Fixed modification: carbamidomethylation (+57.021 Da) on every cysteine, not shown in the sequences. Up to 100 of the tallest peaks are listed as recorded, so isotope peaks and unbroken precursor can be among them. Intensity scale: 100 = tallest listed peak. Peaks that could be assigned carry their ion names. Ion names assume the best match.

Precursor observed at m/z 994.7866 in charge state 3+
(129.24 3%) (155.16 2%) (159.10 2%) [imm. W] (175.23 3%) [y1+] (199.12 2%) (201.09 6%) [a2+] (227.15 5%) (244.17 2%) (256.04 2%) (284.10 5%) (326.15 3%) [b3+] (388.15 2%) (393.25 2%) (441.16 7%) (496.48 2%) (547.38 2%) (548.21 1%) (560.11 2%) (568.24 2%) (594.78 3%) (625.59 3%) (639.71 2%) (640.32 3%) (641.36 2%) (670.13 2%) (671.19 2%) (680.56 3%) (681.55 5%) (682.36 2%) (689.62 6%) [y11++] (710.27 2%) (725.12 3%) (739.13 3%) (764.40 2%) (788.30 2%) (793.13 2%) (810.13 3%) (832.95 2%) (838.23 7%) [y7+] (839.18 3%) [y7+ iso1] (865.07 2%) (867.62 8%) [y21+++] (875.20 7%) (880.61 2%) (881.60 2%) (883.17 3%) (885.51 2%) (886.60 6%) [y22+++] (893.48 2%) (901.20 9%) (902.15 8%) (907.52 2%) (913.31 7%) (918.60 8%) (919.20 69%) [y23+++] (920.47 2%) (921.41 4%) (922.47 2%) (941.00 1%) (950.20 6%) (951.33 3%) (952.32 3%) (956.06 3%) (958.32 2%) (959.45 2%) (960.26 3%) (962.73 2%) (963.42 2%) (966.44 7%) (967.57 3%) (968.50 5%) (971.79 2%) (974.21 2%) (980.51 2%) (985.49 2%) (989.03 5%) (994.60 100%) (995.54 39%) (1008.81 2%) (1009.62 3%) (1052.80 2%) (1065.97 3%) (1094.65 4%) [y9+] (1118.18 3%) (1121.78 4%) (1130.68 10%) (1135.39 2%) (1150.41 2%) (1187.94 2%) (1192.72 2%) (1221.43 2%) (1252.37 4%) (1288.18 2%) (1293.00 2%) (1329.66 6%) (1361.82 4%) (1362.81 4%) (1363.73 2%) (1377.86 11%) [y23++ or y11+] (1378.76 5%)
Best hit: VEPGPEDELHDQCVPWKKNACCSAR, probability 99%
Modifications: only the fixed ones
Elemental formula: C124H192N38O42S3
Monoisotopic mass: 2981.3218 Da
Explained intensity: 24%
Backbone bonds with an ion: 7 of 24

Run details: The analysed material came from Sus scrofa domesticus. Enzyme used for proteolysis: trypsin. Fragmentation was carried out by HCD. The fragment scans are low resolution (about ±0.5 m/z).